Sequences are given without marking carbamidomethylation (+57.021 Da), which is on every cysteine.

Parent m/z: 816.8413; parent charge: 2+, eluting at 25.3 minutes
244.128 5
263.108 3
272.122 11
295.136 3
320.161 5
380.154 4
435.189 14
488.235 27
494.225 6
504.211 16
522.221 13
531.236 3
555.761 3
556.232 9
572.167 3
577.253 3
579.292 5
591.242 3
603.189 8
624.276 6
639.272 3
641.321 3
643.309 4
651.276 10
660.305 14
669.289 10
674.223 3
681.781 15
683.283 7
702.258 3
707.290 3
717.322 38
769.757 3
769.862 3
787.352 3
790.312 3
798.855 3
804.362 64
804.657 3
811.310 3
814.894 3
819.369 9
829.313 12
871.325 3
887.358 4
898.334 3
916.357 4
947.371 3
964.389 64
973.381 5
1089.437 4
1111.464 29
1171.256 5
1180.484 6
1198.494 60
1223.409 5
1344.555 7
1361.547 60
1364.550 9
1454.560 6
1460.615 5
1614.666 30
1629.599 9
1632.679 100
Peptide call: DGVYSFCSGGDQNAR, probability 0.99
PTMs: only the fixed ones
Molecular formula: C66H97N21O26S
Matched intensity: 72%
Backbone bonds with an ion: 8 of 14
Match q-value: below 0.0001
From protein: 1,4-dihydroxy-2-naphthoyl-CoA synthase (menB, A0A1M5V0Q3)
Species: Flavobacterium johnsoniae
Interpreted peaks:
parent: 1632.679
y8: 804.362
y9: 964.389
y12: 1361.547
y11: 1198.494
y7: 717.322
y10: 1111.464
b5-H2O: 504.211
b4: 435.189
y6: 660.305
b5: 522.221
b7: 829.313
b3: 272.122
b6: 669.289
b6-H2O: 651.276
y10++: 556.232
y11-H2O: 1180.484
a5: 494.225
internal GVY: 320.161
a3: 244.128
y13: 1460.615
b9: 973.381
b8: 916.357
y9-NH3: 947.371
b8-H2O: 898.334
b7-H2O: 811.310
y11-NH3++: 591.242

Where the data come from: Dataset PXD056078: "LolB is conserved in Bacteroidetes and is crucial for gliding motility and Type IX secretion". The sample under study is from Flavobacterium johnsoniae. Digestion was done with trypsin. Acquisition was done on timsTOF Pro.